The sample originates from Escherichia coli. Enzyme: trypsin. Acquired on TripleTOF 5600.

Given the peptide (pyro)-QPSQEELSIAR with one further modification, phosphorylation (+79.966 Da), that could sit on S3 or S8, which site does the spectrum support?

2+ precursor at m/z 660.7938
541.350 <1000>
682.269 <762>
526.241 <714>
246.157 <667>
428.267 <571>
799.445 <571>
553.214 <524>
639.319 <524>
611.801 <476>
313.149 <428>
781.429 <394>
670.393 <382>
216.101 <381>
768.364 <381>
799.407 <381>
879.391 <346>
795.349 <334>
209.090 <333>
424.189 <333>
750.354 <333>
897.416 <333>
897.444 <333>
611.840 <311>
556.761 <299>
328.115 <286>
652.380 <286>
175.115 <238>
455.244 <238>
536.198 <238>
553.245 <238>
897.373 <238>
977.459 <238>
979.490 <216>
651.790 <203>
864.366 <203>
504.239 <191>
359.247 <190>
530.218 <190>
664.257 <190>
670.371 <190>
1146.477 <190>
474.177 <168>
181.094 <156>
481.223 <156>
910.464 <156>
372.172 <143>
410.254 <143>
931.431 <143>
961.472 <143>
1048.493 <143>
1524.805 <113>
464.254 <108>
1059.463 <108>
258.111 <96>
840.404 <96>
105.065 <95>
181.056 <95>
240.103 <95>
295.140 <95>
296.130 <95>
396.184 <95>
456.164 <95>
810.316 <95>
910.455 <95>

The modified residue is S8: (pyro)-QPSQEELS(ph)IAR. The ions y4 at 526.241, y5 at 639.319 and b6 at 682.269 fit S8 and not S3.

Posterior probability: 0.99
Ions assigned:
541.350: y5-H3PO4
682.269: b6
526.241: y4
246.157: y2
428.267: y4-H3PO4
799.445: y7-H3PO4
639.319: y5
611.801: precursor-H3PO4++
670.393: y6-H3PO4
216.101: internal SQ
768.364: y6
879.391: y7-H2O
795.349: b7
209.090: b2
424.189: b4
750.354: y6-H2O
897.416: y7
556.761: y9++
536.198: b5-NH3
977.459: b9-H3PO4
651.790: precursor-H2O++
864.366: b8-H3PO4
504.239: y8-H2O++
359.247: y3
664.257: b6-H2O
1146.477: b10
1048.493: b10-H3PO4
464.254: y8-H3PO4++
258.111: internal QE
296.130: b3